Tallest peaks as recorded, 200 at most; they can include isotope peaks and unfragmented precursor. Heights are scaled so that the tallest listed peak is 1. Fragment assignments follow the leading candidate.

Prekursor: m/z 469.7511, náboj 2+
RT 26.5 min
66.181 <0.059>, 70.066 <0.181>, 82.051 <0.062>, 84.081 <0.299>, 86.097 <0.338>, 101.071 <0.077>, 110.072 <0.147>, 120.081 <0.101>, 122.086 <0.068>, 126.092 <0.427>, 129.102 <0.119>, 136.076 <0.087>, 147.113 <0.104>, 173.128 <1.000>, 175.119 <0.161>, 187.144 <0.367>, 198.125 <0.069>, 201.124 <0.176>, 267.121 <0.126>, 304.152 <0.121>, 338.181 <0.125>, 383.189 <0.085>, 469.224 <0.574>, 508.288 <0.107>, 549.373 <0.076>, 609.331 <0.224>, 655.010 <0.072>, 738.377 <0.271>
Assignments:
175.119	y1
338.181	y2
508.288	y3
609.331	y4
738.377	y5
201.124	b2
173.128	a2
86.097	L/I immonium
126.092	K(ac)-NH3 immonium
136.076	Y immonium
Call: SLETK(ac)YR
ID confidence: 0.99
Modifications: acetylation on K5; Chemical formula: C41H67N11O14; Calculated mass: 937.4869 Da; Cleavages seen: 5 of 6; Observed mass: 937.488 Da; Order not shown by the fragments: S1-L2

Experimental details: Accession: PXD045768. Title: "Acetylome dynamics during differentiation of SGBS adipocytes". Source species: Homo sapiens. Experimental condition: strain: SGBS; material: differentiating adipocytes (cells); treatment: adipogenic differentiation; extract: acetyl-lysine immunoaffinity enriched peptides. enzyme=trypsin. The mass spectrometer was Q Exactive HF.